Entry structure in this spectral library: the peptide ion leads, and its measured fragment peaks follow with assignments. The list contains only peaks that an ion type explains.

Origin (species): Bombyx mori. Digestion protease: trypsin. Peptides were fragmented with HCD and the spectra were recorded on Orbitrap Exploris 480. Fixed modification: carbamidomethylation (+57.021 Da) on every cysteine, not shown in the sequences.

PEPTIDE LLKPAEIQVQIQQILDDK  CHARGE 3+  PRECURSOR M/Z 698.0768
> moz = 199.18 intensity = 76 label = a2
> moz = 227.18 intensity = 48 label = b2
> moz = 262.14 intensity = 80 label = y2
> moz = 377.17 intensity = 64 label = y3
> moz = 490.25 intensity = 69 label = y4
> moz = 603.34 intensity = 44 label = y5
> moz = 652.41 intensity = 96 label = b6
> moz = 714.37 intensity = 46 label = y6-NH3
> moz = 731.39 intensity = 78 label = y6
> moz = 765.49 intensity = 66 label = b7
> moz = 842.43 intensity = 62 label = y7-NH3
> moz = 859.46 intensity = 65 label = y7
> moz = 972.54 intensity = 100 label = y8
> moz = 1083.58 intensity = 34 label = y9-NH3
> moz = 1100.60 intensity = 56 label = y9
Posterior probability: 99%

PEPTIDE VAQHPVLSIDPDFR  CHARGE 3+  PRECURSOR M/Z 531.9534
> moz = 158.09 intensity = 12 label = y1-NH3
> moz = 171.11 intensity = 8 label = b2
> moz = 175.12 intensity = 43 label = y1
> moz = 267.64 intensity = 17 label = y4++
> moz = 300.20 intensity = 11 label = internal-VLS
> moz = 322.19 intensity = 100 label = y2
> moz = 337.16 intensity = 9 label = internal-AQH
> moz = 436.24 intensity = 20 label = b4
> moz = 517.25 intensity = 6 label = y4-NH3
> moz = 534.27 intensity = 84 label = y4
> moz = 632.36 intensity = 12 label = b6
> moz = 649.30 intensity = 17 label = y5
> moz = 745.44 intensity = 11 label = b7
> moz = 814.46 intensity = 20 label = b8-H2O
> moz = 832.47 intensity = 12 label = b8
> moz = 849.42 intensity = 12 label = y7
Posterior probability: 99%

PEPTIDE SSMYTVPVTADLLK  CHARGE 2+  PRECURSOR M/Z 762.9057
> moz = 288.10 intensity = 21 label = b3-H2O
> moz = 298.18 intensity = 7 label = internal-TVP
> moz = 306.11 intensity = 8 label = b3
> moz = 373.28 intensity = 6 label = y3
> moz = 484.24 intensity = 21 label = internal-PVTAD
> moz = 488.31 intensity = 6 label = y4
> moz = 559.35 intensity = 6 label = y5
> moz = 597.33 intensity = 17 label = internal-PVTADL
> moz = 660.40 intensity = 13 label = y6
> moz = 856.52 intensity = 100 label = y8
> moz = 955.60 intensity = 8 label = y9
> moz = 1056.64 intensity = 19 label = y10
> moz = 1219.71 intensity = 7 label = y11
Posterior probability: 99%